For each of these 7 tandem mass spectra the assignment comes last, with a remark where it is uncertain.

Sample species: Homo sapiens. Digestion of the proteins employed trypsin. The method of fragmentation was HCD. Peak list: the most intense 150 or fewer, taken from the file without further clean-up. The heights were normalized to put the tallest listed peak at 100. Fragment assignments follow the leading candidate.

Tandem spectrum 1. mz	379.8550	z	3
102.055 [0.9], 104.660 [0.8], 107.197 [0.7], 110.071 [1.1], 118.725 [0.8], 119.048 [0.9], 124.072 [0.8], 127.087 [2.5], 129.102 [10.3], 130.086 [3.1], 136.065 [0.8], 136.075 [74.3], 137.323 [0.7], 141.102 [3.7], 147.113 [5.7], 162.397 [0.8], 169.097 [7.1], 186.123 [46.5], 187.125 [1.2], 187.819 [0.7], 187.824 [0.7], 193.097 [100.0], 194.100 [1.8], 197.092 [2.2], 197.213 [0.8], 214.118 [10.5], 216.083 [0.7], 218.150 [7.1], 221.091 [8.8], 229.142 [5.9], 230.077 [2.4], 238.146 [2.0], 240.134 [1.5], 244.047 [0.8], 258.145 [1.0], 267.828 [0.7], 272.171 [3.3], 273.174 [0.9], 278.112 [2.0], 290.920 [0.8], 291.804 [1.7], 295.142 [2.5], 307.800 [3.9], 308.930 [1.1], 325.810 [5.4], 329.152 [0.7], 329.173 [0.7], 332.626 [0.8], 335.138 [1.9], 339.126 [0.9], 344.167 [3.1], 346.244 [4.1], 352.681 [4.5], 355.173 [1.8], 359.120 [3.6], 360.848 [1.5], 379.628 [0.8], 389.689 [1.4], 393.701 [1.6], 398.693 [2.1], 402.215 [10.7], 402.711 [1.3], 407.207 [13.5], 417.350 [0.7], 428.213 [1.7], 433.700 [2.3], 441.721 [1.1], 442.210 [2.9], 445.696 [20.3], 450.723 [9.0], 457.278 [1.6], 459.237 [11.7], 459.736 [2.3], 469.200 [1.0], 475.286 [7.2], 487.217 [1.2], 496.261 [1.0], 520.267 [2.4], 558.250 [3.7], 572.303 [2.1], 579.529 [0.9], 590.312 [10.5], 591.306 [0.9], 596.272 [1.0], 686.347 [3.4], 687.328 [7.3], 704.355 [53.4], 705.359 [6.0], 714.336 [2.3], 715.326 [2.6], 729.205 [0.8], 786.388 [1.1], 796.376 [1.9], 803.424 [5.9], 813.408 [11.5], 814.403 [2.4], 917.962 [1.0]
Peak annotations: 147.113 y1+ +K; 218.150 y2+ +A; 346.244 y3+ +K; 475.286 y4+ +E; 238.146 y4++; 590.312 y5+ +D; 704.355 y6+ +N; 352.681 y6++; 803.424 y7+ +V; 402.215 y7++; 459.237 y8++ +N; 360.848 y9+++ +Y; 221.091 b2+ +GY; 335.138 b3+ +N; 129.102 y1-H2O+; 130.086 y1-NH3+; 457.278 y4-H2O+; 229.142 y4-H2O++; 572.303 y5-H2O+; 686.347 y6-H2O+; 687.328 y6-NH3+; 344.167 y6-NH3++; 393.701 y7-NH3++; 450.723 y8-NH3++; 487.217 b9-H2O++; 193.097 a2+; 186.123 internal-NV-CO; 214.118 internal-NV; 230.077 internal-ND; 240.134 internal-EK-H2O; 258.145 internal-EK; 278.112 internal-YN; 359.120 internal-NDE; 102.055 imm E; 136.075 imm Y; 187.125 internal-NV-CO M+1; 194.100 a2+ M+1; 459.736 y8++ M+1; 705.359 y6+ M+1
Possible peptides:
#1 GYNVNDEKAK | 99%
Error: -2.7 ppm
Intensity explained: 76%
Order not fixed by the main ion series: none

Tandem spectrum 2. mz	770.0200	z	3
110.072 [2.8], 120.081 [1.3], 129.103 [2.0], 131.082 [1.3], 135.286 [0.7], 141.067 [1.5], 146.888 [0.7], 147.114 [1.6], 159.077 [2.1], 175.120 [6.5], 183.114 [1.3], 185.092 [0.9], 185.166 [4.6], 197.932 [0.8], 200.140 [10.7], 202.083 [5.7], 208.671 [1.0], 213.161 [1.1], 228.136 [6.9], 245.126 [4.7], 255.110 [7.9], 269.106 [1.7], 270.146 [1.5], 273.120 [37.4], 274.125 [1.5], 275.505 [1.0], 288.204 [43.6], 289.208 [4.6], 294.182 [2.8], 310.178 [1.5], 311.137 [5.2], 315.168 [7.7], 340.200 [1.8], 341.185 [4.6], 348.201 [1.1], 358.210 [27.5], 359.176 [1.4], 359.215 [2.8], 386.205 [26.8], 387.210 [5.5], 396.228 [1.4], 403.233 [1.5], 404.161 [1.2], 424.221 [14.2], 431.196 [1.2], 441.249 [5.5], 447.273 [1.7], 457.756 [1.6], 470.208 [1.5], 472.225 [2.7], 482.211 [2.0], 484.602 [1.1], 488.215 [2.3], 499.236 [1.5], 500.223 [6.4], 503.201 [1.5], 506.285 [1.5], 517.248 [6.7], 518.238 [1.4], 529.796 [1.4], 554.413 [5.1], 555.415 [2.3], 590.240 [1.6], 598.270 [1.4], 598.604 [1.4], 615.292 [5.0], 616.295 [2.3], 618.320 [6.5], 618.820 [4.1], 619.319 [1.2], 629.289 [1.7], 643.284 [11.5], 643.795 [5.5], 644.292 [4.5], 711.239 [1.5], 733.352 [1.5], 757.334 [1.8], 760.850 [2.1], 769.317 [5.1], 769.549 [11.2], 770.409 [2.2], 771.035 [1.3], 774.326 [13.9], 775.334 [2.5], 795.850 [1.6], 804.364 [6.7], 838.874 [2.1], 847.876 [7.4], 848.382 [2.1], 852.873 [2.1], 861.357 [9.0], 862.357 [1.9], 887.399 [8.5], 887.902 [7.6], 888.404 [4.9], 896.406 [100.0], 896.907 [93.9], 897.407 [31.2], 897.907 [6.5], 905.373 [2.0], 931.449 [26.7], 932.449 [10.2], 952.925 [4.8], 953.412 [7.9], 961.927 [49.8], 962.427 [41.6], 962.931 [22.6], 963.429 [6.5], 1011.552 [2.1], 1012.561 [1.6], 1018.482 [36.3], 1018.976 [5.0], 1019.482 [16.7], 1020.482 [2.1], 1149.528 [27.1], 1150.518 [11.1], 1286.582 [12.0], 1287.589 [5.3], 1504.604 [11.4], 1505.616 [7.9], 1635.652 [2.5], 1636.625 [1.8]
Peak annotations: 175.120 y1+ +R; 288.204 y2+ +L; 403.233 y3+ +D; 733.352 y6+ +SNE; 931.449 y8+ +PT; 1018.482 y9+ +S; 1149.528 y10+ +M; 1286.582 y11+ +H; 643.795 y11++; 760.850 y13++ +SF; 804.364 y14++ +S; 847.876 y15++ +S; 896.406 y16++ +P; 961.927 y17++ +M; 159.077 b2+ +AS; 273.120 b3+ +N; 386.205 b4+ +I; 517.248 b5+ +M; 953.412 b18++; 629.289 y5-NH3+; 795.850 y14-NH3++; 838.874 y15-H2O++; 887.399 y16-H2O++; 952.925 y17-H2O++; 141.067 b2-H2O+; 255.110 b3-H2O+; 499.236 b5-H2O+; 500.223 b5-NH3+; 131.082 a2+; 245.126 a3+; 358.210 a4+; 185.092 internal-PS; 200.140 internal-NI-CO; 202.083 internal-SN; 228.136 internal-NI; 269.106 internal-HM; 315.168 internal-SNI; 359.176 internal-NIM; 643.284 internal-PSSSFH; 110.072 imm H; 120.081 imm F; 274.125 b3+ M+1; 289.208 y2+ M+1; 359.215 a4+ M+1; 387.210 b4+ M+1; 644.292 y11++ M+1; 848.382 y15++ M+1; 887.902 y16-H2O++ M+1; 888.404 y16-H2O++ M+2; 896.907 y16++ M+1; 897.407 y16++ M+2; 897.907 y16++ M+3; 932.449 y8+ M+1; 962.427 y17++ M+1; 962.931 y17++ M+2; 963.429 y17++ M+3; 1019.482 y9+ M+1; 1020.482 y9+ M+2; 1287.589 y11+ M+1
Possible peptides:
#1 ASNIMPSSSFHMSPTSNEDLR | 99%
Error: +5.3 ppm
Intensity explained: 80%
Order not fixed by the main ion series: A1-S2, S9-F10, P14-T15, S16-E18

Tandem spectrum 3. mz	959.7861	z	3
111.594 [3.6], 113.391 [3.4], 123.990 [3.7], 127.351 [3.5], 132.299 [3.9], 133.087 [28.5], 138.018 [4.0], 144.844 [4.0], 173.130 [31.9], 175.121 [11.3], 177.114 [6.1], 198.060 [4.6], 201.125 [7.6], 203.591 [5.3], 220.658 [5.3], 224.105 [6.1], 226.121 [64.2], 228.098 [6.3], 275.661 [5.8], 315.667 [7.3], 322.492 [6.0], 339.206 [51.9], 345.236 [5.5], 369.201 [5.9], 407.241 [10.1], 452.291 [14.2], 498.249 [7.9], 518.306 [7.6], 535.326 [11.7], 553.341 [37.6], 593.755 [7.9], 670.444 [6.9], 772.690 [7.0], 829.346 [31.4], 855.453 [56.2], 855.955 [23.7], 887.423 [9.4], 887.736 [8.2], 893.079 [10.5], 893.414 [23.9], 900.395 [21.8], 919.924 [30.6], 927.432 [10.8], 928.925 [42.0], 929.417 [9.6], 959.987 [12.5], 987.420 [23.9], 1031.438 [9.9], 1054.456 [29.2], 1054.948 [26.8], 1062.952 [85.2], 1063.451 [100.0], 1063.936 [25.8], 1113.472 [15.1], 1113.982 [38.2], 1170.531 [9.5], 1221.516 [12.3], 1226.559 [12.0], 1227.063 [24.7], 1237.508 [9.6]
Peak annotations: 175.121 y1+ +R; 369.201 y3+ +GH; 498.249 y4+ +E; 829.346 y7+ +SED; 900.395 y8+ +A; 987.420 y9+ +S; 1221.516 y11+ +SF; 1062.952 y20++; 1113.472 y21++ +T; 1226.559 y23++ +LL; 893.079 y25+++ +PQ; 201.125 b2+ +TV; 173.130 a2+; 339.206 internal-PQL; 452.291 internal-PQLL; 553.341 internal-PQLLT; 893.414 y25+++ M+1; 1063.451 y20++ M+1; 1113.982 y21++ M+1; 1227.063 y23++ M+1
Possible peptides:
#1 TVPQLLTPGLM[Oxidation]GESSESFSASEDEGHR | 90%
Error: +8.0 ppm
Intensity explained: 51%
Order not fixed by the main ion series: T1-V2, P3-Q4, P8-E16, S17-F18, S21-D23, G25-H26

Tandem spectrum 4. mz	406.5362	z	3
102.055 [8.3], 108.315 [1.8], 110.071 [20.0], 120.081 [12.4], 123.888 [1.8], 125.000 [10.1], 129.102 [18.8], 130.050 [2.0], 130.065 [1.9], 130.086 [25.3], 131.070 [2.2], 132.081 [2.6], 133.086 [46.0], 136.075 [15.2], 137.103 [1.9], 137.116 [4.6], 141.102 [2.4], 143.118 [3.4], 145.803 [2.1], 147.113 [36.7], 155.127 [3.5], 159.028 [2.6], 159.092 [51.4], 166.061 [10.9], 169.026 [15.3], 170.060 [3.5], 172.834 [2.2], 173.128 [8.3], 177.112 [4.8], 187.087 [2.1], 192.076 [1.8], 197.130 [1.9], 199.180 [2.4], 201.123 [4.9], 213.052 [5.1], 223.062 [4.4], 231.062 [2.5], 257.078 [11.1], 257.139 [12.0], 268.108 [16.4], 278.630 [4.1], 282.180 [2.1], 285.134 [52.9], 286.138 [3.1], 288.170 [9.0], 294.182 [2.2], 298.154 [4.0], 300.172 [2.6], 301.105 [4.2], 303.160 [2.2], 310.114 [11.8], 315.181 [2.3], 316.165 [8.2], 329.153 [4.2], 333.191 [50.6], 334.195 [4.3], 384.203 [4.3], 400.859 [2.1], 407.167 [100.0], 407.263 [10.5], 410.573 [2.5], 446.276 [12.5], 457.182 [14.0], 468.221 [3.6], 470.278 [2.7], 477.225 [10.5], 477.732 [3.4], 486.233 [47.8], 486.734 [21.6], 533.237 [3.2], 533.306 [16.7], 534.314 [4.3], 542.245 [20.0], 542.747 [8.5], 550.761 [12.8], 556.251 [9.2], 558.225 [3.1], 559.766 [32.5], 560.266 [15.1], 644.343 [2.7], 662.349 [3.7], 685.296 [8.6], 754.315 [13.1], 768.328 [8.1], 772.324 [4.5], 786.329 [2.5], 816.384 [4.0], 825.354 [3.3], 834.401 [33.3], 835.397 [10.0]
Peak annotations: 147.113 y1+ +K; 333.191 y2+ +W; 446.276 y3+ +L; 533.306 y4+ +S; 662.349 y5+ +E; 834.401 y7+ +GN[Deamidated]; 486.233 y8++ +H; 559.766 y9++ +F; 384.203 b3+ +VFH; 556.251 b5+ +GN[Deamidated]; 278.630 b5++; 685.296 b6+ +E; 772.324 b7+ +S; 129.102 y1-H2O+; 130.086 y1-NH3+; 315.181 y2-H2O+; 316.165 y2-NH3+; 644.343 y5-H2O+; 816.384 y7-H2O+; 477.225 y8-H2O++; 550.761 y9-H2O++; 754.315 b7-H2O+; 400.859 precursor-NH3+++; 173.128 internal-SL-CO; 201.123 internal-SL; 257.139 internal-FH-CO; 285.134 internal-FH; 300.172 internal-LW; 310.114 internal-HGN[Deamidated]; 457.182 internal-FHGN[Deamidated]; 102.055 imm E; 110.071 imm H; 120.081 imm F; 159.092 imm W; 286.138 internal-FH M+1; 334.195 y2+ M+1; 486.734 y8++ M+1; 534.314 y4+ M+1; 560.266 y9++ M+1; 835.397 y7+ M+1
Possible peptides:
#1 VFHGN[Deamidated]ESLWK | 99%
Error: -0.7 ppm
Intensity explained: 62%
Order not fixed by the main ion series: G4-N5

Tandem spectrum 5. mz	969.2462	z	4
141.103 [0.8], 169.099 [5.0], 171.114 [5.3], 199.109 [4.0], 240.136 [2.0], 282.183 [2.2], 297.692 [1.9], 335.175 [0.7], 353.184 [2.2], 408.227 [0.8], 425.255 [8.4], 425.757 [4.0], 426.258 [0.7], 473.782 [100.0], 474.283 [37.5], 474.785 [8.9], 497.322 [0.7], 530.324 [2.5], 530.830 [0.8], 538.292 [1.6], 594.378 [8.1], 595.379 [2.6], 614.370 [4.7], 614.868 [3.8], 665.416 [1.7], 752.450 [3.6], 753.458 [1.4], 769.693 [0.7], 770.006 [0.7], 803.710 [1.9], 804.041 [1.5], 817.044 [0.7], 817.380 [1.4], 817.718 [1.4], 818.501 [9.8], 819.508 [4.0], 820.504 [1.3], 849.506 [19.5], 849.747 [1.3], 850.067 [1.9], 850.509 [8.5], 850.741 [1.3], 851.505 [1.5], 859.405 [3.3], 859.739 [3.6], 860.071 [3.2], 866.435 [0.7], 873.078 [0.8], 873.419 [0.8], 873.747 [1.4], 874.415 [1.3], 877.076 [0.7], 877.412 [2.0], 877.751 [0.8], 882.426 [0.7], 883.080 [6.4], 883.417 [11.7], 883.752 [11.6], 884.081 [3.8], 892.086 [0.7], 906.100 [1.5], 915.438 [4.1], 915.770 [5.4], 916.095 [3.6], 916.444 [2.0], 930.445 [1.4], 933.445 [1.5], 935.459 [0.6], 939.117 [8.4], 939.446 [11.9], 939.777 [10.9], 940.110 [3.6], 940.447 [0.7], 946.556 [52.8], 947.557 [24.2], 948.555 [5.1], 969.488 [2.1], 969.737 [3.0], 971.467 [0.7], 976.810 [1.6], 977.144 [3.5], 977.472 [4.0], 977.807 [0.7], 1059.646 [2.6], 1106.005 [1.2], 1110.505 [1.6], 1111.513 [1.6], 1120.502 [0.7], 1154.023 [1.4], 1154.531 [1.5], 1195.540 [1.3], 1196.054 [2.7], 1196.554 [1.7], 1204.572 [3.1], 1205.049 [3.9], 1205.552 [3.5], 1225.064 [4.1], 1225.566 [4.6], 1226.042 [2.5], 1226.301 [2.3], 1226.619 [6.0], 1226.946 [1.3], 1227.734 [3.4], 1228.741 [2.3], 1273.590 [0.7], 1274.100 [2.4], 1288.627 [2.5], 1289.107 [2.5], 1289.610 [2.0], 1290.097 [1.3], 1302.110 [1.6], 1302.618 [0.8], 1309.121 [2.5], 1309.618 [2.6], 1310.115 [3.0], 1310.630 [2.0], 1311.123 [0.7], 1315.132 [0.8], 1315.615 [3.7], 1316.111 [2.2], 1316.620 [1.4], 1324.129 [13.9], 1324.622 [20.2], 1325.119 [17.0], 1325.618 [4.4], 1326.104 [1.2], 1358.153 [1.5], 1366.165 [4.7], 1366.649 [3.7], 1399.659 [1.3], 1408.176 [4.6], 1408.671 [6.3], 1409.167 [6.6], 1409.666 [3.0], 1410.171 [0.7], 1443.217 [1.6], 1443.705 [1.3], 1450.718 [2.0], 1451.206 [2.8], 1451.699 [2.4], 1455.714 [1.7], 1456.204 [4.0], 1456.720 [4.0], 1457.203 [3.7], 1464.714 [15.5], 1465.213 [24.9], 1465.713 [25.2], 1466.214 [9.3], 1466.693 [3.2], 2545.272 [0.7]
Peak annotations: 497.322 y4+; 594.378 y5+ +P; 297.692 y5++; 665.416 y6+ +A; 752.450 y7+ +S; 849.506 y8+ +P; 425.255 y8++; 946.556 y9+ +P; 473.782 y9++; 1059.646 y10+ +L; 530.324 y10++; 1227.734 y12+ +PA; 614.370 y12++; 199.109 b2+ +TP; 538.292 b5+ +PLE; 866.435 b8+ +EQA; 1110.505 b10+ +ED; 769.693 b20+++; 859.405 b23+++ +TPA; 1324.129 b24++ +A; 883.080 b24+++; 915.438 b25+++ +P; 1408.176 b26++ +A; 939.117 b26+++; 1464.714 b27++ +L; 976.810 b27+++; 1196.054 b21-NH3++; 1315.615 b24-NH3++; 1399.659 b26-NH3++; 1455.714 b27-H2O++; 1456.204 b27-NH3++; 171.114 a2+; 141.103 internal-PA-CO; 169.099 internal-PA; 240.136 internal-PAA; 282.183 internal-PAL; 353.184 internal-PPSA; 408.227 internal-PAAPA; 425.757 y8++ M+1; 426.258 y8++ M+2; 474.283 y9++ M+1; 474.785 y9++ M+2; 530.830 y10++ M+1; 595.379 y5+ M+1; 614.868 y12++ M+1; 753.458 y7+ M+1; 850.509 y8+ M+1; 851.505 y8+ M+2; 859.739 b23+++ M+1; 860.071 b23+++ M+2; 883.417 b24+++ M+1; 883.752 b24+++ M+2; 884.081 b24+++ M+3; 915.770 b25+++ M+1; 939.446 b26+++ M+1; 939.777 b26+++ M+2; 940.110 b26+++ M+3; 947.557 y9+ M+1; 948.555 y9+ M+2; 977.144 b27+++ M+1; 977.472 b27+++ M+2; 977.807 b27+++ M+3; 1111.513 b10+ M+1; 1196.554 b21-NH3++ M+1; 1228.741 y12+ M+1; 1316.111 b24-NH3++ M+1; 1316.620 b24-NH3++ M+2; 1324.622 b24++ M+1; 1325.119 b24++ M+2; 1325.618 b24++ M+3; 1408.671 b26++ M+1; 1409.167 b26++ M+2; 1409.666 b26++ M+3; 1465.213 b27++ M+1; 1465.713 b27++ M+2; 1466.214 b27++ M+3
Possible peptides:
#1 TPPLEEQAEDKKENTENHSETPAAPALPPSAPPKPR | 90%
Error: +9.7 ppm
Intensity explained: 80%
Order not fixed by the main ion series: T1-P2, P3-E5, E6-A8, E9-D10, K11-E20, T21-A23, P33-R36

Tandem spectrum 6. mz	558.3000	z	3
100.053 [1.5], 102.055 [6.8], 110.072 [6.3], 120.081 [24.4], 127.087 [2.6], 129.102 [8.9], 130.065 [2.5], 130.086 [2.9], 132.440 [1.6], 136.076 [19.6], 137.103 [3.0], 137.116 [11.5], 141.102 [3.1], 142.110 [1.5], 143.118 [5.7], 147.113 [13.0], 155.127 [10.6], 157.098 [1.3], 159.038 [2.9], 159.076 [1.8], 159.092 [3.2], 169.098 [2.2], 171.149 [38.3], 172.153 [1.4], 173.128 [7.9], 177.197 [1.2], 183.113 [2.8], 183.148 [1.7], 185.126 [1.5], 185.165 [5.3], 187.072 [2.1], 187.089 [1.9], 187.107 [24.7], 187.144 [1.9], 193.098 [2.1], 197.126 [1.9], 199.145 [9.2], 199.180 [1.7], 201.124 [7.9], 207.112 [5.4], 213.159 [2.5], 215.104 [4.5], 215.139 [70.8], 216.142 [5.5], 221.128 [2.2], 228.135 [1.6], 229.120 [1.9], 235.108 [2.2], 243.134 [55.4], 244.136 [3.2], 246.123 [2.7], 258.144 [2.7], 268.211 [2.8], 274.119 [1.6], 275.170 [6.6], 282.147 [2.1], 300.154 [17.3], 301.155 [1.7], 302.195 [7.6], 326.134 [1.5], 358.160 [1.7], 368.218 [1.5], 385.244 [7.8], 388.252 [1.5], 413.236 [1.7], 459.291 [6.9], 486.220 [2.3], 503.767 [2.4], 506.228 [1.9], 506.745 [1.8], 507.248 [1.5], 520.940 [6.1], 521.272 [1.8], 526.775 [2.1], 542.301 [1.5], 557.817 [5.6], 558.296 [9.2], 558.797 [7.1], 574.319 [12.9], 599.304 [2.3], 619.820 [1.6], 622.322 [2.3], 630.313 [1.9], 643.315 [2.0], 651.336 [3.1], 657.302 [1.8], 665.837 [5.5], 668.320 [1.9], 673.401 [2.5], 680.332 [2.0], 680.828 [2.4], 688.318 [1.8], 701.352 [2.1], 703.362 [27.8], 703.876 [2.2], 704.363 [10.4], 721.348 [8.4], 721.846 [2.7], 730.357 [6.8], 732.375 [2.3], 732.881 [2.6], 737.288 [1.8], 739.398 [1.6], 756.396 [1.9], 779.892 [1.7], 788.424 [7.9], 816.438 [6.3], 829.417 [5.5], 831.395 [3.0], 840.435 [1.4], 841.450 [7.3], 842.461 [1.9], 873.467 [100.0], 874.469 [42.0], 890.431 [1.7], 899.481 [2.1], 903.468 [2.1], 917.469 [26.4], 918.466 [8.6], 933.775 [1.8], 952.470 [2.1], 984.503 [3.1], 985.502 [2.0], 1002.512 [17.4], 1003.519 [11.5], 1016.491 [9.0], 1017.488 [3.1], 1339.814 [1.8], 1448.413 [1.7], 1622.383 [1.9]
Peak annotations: 147.113 y1+ +K; 275.170 y2+ +Q; 388.252 y3+ +L; 459.291 y4+ +A; 574.319 y5+ +D; 703.362 y6+ +E; 816.438 y7+ +L; 873.467 y8+ +G; 1002.512 y9+ +E; 187.072 b2+ +DA; 643.315 b12++; 129.102 y1-H2O+; 130.086 y1-NH3+; 258.144 y2-NH3+; 984.503 y9-H2O+; 159.076 a2+; 558.296 precursor+++; 282.147 internal-LEG-H2O; 300.154 internal-LEG; 358.160 internal-LED; 413.236 internal-LEGL; 102.055 imm E; 301.155 internal-LEG M+1; 704.363 y6+ M+1; 874.469 y8+ M+1; 985.502 y9-H2O+ M+1; 1003.519 y9+ M+1
Possible peptides:
#1 DAKN[Deamidated]KLEGLEDALQK | 80%
#2 DAKNKLEGLEDALQK with an M+1 precursor | 10%
A deamidated peptide is hard to tell from a heavier isotope of the unmodified one.

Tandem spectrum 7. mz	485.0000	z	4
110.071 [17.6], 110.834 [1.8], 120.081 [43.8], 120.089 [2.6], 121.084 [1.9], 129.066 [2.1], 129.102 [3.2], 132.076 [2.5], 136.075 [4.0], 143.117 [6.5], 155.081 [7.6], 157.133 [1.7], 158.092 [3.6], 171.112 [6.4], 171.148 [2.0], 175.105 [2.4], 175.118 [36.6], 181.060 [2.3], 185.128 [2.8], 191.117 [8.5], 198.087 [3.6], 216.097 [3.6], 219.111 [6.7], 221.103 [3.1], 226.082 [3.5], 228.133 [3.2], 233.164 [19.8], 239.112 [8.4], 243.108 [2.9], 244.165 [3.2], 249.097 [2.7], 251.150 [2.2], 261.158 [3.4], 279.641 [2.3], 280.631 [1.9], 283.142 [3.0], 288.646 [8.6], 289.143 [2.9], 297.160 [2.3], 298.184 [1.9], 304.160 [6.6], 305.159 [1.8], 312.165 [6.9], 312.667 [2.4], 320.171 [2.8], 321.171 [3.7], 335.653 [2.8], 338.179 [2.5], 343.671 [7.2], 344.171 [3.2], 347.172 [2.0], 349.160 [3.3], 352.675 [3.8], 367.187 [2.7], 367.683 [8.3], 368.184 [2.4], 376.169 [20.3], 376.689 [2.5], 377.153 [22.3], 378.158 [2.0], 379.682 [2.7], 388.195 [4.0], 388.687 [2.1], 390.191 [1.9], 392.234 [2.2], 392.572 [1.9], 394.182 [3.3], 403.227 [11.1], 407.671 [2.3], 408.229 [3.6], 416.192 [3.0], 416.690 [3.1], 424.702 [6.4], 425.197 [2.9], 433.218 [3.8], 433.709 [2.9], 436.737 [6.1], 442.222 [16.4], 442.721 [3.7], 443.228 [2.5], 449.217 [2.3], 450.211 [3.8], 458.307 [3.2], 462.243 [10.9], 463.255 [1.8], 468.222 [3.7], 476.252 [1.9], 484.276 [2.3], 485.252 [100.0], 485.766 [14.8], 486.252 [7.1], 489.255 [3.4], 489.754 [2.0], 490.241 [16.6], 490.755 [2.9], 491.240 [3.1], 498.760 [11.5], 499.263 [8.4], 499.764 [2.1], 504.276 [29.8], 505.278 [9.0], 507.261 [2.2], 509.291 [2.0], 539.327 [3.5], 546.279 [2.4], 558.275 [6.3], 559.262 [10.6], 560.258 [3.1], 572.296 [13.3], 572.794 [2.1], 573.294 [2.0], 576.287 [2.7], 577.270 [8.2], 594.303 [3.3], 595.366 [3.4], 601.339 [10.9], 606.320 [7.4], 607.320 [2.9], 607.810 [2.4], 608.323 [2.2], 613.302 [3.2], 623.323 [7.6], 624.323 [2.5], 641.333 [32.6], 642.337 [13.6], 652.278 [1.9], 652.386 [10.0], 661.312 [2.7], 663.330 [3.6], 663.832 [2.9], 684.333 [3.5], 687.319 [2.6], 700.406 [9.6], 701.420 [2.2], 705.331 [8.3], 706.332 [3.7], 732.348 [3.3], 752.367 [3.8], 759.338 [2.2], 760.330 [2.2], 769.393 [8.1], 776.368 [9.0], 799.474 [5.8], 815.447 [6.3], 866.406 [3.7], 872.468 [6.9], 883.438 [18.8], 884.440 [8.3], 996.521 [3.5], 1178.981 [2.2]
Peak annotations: 175.118 y1+ +R; 304.160 y2+ +E; 403.227 y3+ +V; 504.276 y4+ +T; 641.333 y5+ +H; 321.171 y5++; 769.393 y6+ +Q; 883.438 y7+ +N; 442.222 y7++; 996.521 y8+ +I; 498.760 y8++; 572.296 y9++ +F; 607.810 y10++ +A; 394.182 b3+ +QQH; 507.261 b4+ +L; 594.303 b5+ +S; 158.092 y1-NH3+; 623.323 y5-H2O+; 312.165 y5-H2O++; 752.367 y6-NH3+; 376.689 y6-NH3++; 866.406 y7-NH3+; 433.218 y7-H2O++; 433.709 y7-NH3++; 663.330 y11-NH3++; 239.112 b2-H2O+; 376.169 b3-H2O+; 377.153 b3-NH3+; 489.255 b4-H2O+; 490.241 b4-NH3+; 576.287 b5-H2O+; 577.270 b5-NH3+; 288.646 b5-H2O++; 289.143 b5-NH3++; 705.331 b6-NH3+; 352.675 b6-H2O++; 776.368 b7-NH3+; 388.195 b7-H2O++; 388.687 b7-NH3++; 191.117 internal-AF-CO; 198.087 internal-SQ-H2O; 216.097 internal-SQ; 219.111 internal-AF; 228.133 internal-IN; 233.164 internal-FI-CO; 243.108 internal-NQ; 251.150 internal-HL; 261.158 internal-FI; 320.171 internal-HLS-H2O; 338.179 internal-HLS; 347.172 internal-QAF; 110.071 imm H; 120.081 imm F; 121.084 imm F M+1; 312.667 y5-H2O++ M+1; 378.158 b3-NH3+ M+1; 442.721 y7++ M+1; 499.263 y8++ M+1; 499.764 y8++ M+2; 505.278 y4+ M+1; 572.794 y9++ M+1; 573.294 y9++ M+2; 624.323 y5-H2O+ M+1; 642.337 y5+ M+1; 663.832 y11-NH3++ M+1; 706.332 b6-NH3+ M+1; 884.440 y7+ M+1
Possible peptides:
#1 QQHLSQAFINQHTVER with an M+1 precursor | 90%
Intensity explained: 57%
Order not fixed by the main ion series: Q1-H3